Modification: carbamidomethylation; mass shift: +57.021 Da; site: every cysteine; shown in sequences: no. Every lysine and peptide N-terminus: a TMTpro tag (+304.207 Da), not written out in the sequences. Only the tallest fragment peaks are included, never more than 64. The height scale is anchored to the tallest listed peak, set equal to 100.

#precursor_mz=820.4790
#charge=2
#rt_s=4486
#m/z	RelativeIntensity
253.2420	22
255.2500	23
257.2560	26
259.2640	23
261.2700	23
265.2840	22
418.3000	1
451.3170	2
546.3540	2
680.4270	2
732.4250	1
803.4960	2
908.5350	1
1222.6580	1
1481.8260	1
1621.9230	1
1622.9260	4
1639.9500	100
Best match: IQGEVETQK [90%]
Formula: C59[13C]14H124N14[15N]4O23; Calculated mass: 1638.9438 Da; Backbone bonds with an ion: 5 of 8; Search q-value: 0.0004
Fragment assignments: 418.3000 is b1, 451.3170 is y1, 546.3540 is b2, 680.4270 is y3, 732.4250 is b4, 908.5350 is y5, 1222.6580 is y8, 1639.9500 is precursor

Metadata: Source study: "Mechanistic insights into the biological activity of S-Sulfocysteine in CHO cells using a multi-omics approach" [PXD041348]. Species sampled: Cricetulus griseus. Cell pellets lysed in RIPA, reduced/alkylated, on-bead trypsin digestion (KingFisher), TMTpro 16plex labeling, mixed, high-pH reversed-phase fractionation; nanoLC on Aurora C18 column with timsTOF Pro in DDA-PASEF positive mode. Conditions of this sample: run type: fraction series; strain: CHO-K1 GS; material: cells; extract: tryptic peptides, high pH reversed-phase fraction; fraction: fraction 2. The peptides come from proteins digested with trypsin. The measurements were made on timsTOF Pro.